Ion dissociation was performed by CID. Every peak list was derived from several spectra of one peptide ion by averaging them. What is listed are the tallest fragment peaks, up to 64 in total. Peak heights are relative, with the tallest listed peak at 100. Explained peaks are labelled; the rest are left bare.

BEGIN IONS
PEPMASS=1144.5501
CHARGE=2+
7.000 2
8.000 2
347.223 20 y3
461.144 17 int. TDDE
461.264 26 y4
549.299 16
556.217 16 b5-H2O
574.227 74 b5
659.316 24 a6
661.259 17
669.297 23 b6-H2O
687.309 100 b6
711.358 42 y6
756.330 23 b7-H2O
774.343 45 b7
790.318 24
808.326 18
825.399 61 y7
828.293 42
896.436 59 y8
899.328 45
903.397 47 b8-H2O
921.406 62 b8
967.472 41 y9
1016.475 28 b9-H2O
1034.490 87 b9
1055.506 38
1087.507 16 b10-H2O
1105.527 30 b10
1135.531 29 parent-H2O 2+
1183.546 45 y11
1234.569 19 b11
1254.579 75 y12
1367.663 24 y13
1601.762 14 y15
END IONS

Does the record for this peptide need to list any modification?
No, there is none to report.

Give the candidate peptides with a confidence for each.
LTDDEISFIAESAANYSNLSK (0.99)

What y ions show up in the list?
y3, y4, y6, y7, y8, y9, y11, y12, y13 and y15.

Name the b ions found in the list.
b5, b6, b7, b8, b9, b10 and b11.